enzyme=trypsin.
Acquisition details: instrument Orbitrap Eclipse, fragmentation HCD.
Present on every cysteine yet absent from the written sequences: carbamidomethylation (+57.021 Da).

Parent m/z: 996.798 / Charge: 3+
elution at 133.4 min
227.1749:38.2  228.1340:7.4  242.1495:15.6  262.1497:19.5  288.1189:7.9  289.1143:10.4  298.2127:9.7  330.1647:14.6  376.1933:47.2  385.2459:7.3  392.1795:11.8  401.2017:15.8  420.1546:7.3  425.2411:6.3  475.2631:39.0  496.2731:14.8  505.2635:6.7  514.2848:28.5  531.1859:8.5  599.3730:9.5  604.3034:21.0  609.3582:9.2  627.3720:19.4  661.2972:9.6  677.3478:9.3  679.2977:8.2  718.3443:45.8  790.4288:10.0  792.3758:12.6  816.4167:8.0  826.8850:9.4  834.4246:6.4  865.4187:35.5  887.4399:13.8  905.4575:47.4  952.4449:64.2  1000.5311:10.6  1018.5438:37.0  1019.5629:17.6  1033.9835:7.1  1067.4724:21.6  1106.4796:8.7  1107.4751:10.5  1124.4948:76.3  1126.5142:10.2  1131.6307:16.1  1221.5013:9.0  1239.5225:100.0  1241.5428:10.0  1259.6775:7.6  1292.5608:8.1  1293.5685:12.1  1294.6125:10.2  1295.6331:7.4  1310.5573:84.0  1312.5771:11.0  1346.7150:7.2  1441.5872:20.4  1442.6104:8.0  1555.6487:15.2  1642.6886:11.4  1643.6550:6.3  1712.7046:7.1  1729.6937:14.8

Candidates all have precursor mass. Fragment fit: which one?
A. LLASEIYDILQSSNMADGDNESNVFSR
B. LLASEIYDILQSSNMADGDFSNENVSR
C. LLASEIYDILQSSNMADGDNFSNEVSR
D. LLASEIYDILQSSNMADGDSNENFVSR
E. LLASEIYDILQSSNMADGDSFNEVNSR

Chosen: E (LLASEIYDILQSSNMADGDSFNEVNSR).

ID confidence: 0.99
Fragment ions:
ion	m/z
b_2	227.1749
LQ internal	242.1495
y_2	262.1497
ASE internal	288.1189
SSN internal	289.1143
b_3	298.2127
SEI internal	330.1647
y_3	376.1933
b_4	385.2459
IYD internal	392.1795
LASE internal	401.2017
SSNM internal	420.1546
y_4	475.2631
b_5-H2O	496.2731
IYDI internal	505.2635
b_5	514.2848
a_6	599.3730
y_5	604.3034
b_6-H2O	609.3582
b_6	627.3720
y_6	718.3443
b_7	790.4288
y_7	865.4187
b_8-H2O	887.4399
b_8	905.4575
y_8	952.4449
b_9-H2O	1000.5311
b_9	1018.5438
y_9	1067.4724
y_10-H2O	1106.4796
y_10-NH3	1107.4751
y_10	1124.4948
b_10	1131.6307
y_11-H2O	1221.5013
y_11	1239.5225
b_11	1259.6775
y_12-H2O	1292.5608
y_23-H2O++	1293.5685
y_12	1310.5573
b_12	1346.7150
y_13	1441.5872
y_14	1555.6487
y_15	1642.6886
y_16-NH3	1712.7046
y_16	1729.6937